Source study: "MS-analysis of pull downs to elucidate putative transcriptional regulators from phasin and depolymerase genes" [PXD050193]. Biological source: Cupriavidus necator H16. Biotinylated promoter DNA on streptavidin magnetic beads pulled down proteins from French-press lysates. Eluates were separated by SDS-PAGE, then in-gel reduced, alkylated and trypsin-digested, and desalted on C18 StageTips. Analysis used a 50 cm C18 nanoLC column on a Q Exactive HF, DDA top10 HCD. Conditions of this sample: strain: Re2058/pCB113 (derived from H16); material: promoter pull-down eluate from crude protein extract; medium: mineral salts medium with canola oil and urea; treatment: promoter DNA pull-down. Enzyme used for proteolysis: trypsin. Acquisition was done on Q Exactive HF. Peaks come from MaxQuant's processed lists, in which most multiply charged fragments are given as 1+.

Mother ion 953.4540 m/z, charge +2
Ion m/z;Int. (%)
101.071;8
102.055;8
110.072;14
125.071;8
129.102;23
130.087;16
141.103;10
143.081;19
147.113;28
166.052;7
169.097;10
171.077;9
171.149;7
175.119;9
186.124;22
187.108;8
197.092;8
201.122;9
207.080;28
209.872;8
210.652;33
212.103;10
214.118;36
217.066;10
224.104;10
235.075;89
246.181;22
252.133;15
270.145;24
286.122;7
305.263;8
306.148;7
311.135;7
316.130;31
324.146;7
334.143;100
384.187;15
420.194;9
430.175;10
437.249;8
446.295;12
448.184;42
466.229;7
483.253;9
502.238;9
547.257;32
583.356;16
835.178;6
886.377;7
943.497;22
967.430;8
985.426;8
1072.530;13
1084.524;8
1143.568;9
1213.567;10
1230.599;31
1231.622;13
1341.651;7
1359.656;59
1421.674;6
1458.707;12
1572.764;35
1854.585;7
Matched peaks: y1 +K = 147.113; y2 +V = 246.181; y4 +TV = 446.295; y5 +H = 583.356; y8 +SSW = 943.497; y9 +E = 1072.530; y10 +A = 1143.568; y11 +S = 1230.599; y12 +E = 1359.656; y13 +V = 1458.707; y14 +N = 1572.764; b2 +M(ox)S = 235.075; b3 +V = 334.143; b4 +N = 448.184; b5 +V = 547.257; y1-H2O = 129.102; y1-NH3 = 130.087; y11-NH3 = 1213.567; y12-H2O = 1341.651; b2-CH4SO = 171.077; b2-H2O = 217.066; b3-CH4SO = 270.145; b3-H2O = 316.130; b4-CH4SO = 384.187; b4-H2O = 430.175; b5-CH4SO = 483.253; a2 = 207.080; a3 = 306.148; a4 = 420.194; internal-SV-H2O = 169.097; internal-VN-CO = 186.124; internal-SV = 187.108; internal-TV = 201.122; internal-VN = 214.118; internal-WH = 324.146; internal-HTVV = 437.249; imm. E = 102.055; imm. H = 110.072
Candidates:
1. M(ox)SVNVESAESSWHTVVK: very high, 99%
PTMs: oxidation on M1
Elemental formula: C81H128N22O29S
Intensity explained: 77%
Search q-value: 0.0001
Source protein: Potassium binding protein Kbp (lysM, Q0KCT9)
Position in protein: 104-120